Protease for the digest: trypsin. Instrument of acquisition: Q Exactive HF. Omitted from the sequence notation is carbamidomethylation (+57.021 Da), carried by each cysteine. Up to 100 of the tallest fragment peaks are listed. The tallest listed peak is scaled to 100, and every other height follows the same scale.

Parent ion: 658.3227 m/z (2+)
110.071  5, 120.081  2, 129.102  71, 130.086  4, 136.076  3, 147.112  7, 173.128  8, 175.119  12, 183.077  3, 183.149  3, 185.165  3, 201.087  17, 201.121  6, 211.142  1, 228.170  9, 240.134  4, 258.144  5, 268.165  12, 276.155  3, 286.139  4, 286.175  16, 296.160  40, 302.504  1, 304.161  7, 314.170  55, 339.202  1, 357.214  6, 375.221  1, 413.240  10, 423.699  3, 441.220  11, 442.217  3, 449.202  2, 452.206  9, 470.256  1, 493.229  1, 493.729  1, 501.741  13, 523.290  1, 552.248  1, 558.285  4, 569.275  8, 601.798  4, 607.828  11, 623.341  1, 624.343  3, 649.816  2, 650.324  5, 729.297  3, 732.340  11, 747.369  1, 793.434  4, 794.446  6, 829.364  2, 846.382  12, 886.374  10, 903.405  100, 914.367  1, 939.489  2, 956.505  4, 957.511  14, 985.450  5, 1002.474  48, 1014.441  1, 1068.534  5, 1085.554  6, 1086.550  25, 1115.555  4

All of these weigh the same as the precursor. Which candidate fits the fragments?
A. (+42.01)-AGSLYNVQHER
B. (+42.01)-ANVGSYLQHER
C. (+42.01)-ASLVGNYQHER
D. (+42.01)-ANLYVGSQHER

Best fit: C
Count of matched b and y ions: 6 for A, 6 for B, 19 for C and 6 for D.

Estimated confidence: almost certain
Peak identities: 110.071 -> imm. H, 136.076 -> imm. Y, 173.128 -> int SL-CO, 175.119 -> y1, 183.077 -> b2-H2O, 201.087 -> b2, 201.121 -> int SL, 286.175 -> a3, 296.160 -> b3-H2O, 304.161 -> y2, 314.170 -> b3, 413.240 -> b4, 423.699 -> y6++, 441.220 -> y3, 452.206 -> y7++, 470.256 -> b5, 493.229 -> y8-NH3++, 493.729 -> y8-NH3++ 13C, 501.741 -> y8++, 552.248 -> y4-NH3, 558.285 -> y9++, 569.275 -> y4, 601.798 -> y10++, 732.340 -> y5, 747.369 -> b7, 829.364 -> y6-NH3, 846.382 -> y6, 886.374 -> y7-NH3, 903.405 -> y7, 985.450 -> y8-NH3, 1002.474 -> y8, 1115.555 -> y9
Probably mixed in: VKEYGLTFVEK (2+), giving 147.112 -> y1, 228.170 -> b2, 276.155 -> y2, 357.214 -> b3, 375.221 -> y3, 623.341 -> y5, 956.505 -> y8, 1085.554 -> y9